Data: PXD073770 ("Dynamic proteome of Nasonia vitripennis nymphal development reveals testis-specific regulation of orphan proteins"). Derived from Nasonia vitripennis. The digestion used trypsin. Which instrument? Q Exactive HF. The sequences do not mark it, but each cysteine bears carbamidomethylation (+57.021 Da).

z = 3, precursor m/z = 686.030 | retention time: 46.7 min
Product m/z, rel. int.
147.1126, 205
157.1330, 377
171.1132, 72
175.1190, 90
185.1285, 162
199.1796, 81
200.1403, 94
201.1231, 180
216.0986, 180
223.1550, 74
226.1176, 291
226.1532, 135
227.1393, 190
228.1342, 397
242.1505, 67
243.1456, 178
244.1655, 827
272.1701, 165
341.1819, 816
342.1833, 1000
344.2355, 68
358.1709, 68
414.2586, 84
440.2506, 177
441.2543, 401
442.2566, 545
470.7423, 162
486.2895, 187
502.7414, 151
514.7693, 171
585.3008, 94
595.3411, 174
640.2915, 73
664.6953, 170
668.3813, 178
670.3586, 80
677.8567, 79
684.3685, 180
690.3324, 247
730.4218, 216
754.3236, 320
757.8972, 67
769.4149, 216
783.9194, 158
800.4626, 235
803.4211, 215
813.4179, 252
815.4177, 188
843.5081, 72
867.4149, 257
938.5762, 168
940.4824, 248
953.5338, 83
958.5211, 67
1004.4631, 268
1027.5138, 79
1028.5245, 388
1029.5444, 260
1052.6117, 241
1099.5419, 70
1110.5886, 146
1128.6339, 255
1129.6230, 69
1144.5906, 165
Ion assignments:
a2 157.1330
y1 175.1190
b2 185.1285
internal NKD 358.1709
y8-CH4SO²⁺ 470.7423
y8²⁺ 502.7414
b11²⁺ 595.3411
y5 640.2915
parent-CH4SO³⁺ 664.6953
b6 670.3586
y6-CH4SO 690.3324
y6 754.3236
y13²⁺ 757.8972
b7 769.4149
y7-CH4SO 803.4211
y14²⁺ 815.4177
y7 867.4149
b9 953.5338
y8 1004.4631
b10 1052.6117
Likeliest peptide: ALNKDQVIAVHINNGFM(ox)R [0.99]
PTMs: oxidation on M17; Chemical formula: C89H146N28O26S; Calculated monoisotopic mass: 2055.0684 Da; Organism: Nasonia vitripennis